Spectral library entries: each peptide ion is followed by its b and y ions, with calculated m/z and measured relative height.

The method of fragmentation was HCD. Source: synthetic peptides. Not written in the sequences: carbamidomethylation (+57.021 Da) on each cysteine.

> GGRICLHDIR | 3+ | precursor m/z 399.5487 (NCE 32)
115.050/2 (b2);175.119/58 (y1);270.648/19 (y4++);271.151/20 (b3);272.637/6 (b5++);288.203/100 (y2);327.190/2 (y5++);329.179/2 (b6++)
384.235/9 (b4);397.708/6 (b7++);403.230/35 (y3);407.205/5 (y6++);455.222/12 (b8++);463.747/2 (y7++);511.764/2 (b9++);540.289/26 (y4)
544.266/27 (b5);653.373/4 (y5);657.350/18 (b6);813.404/3 (y6)

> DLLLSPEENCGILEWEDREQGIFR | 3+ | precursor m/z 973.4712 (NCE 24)
175.119/1 (y1);229.118/29 (b2);342.202/54 (b3);453.251/1 (y7++);455.286/17 (b4);542.318/17 (b5);668.326/1 (y10++);732.847/1 (y11++)
789.389/1 (y12++);845.931/1 (y13++);874.442/2 (y14++);897.456/3 (b8);905.495/2 (y7);954.457/2 (y15++);1011.479/5 (y16++);1011.499/5 (b9)
1076.000/4 (y17++);1140.521/3 (y18++);1189.047/100 (y19++);1232.563/79 (y20++);1289.106/24 (y21++);1345.648/3 (y22++)

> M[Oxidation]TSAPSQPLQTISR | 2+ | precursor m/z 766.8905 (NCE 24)
175.119/2 (y1);249.090/35 (b2);262.151/8 (y2);336.122/7 (b3);375.235/3 (y3);407.159/26 (b4);407.743/1 (y7++);471.772/1 (y8++)
476.283/9 (y4);504.212/1 (b5);563.814/25 (y10++);591.244/2 (b6);599.333/8 (y11++);604.341/5 (y5);642.849/3 (y12++);693.373/1 (y13++)
717.425/1 (y6);719.303/11 (b7);814.478/49 (y7);816.356/1 (b8);929.440/1 (b9);942.537/6 (y8);1029.569/5 (y9);1057.498/3 (b10)
1126.621/100 (y10);1158.546/1 (b11);1197.659/13 (y11);1271.630/1 (b12);1284.691/13 (y12);1358.662/1 (b13);1385.738/1 (y13)

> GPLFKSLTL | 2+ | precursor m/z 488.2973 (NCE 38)
132.102/36 (y1);155.081/100 (b2);233.150/34 (y2);268.166/24 (b3);315.684/1 (b6++);346.234/1 (y3);372.226/1 (b7++);459.787/1 (y8++)
561.361/20 (y5);630.361/6 (b6);708.429/15 (y6);743.445/5 (b7);821.513/5 (y7);844.493/2 (b8)

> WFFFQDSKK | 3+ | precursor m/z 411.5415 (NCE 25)
147.113/13 (y1);181.624/30 (y3++);239.137/5 (y4++);275.208/7 (y2);303.166/5 (y5++);334.155/20 (b2);362.240/32 (y3);376.701/30 (y6++)
450.235/86 (y7++);477.267/83 (y4);481.223/14 (b3);523.769/100 (y8++);543.756/5 (b8++);605.325/54 (y5);628.292/16 (b4);752.394/84 (y6)
756.350/1 (b5);899.462/14 (y7)

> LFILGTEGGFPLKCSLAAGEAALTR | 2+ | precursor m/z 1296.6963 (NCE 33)
175.119/25 (y1);261.160/97 (b2);276.167/6 (y2);374.244/50 (b3);389.251/13 (y3);460.288/9 (y4);487.328/5 (b4);531.325/31 (y5)
645.397/6 (b6);717.389/23 (y7);774.440/8 (b7);779.424/28 (y15++);788.426/29 (y8);859.463/26 (y9);888.483/10 (b9);909.980/20 (y18++)
972.547/9 (y10);974.501/9 (y19++);1025.025/11 (y20++);1035.551/10 (b10);1053.536/31 (y21++);1059.579/29 (y11);1110.078/33 (y22++);1166.620/8 (y23++)
1219.610/49 (y12);1347.705/20 (y13);1557.842/100 (y15);1818.953/13 (y18);1947.996/7 (y19)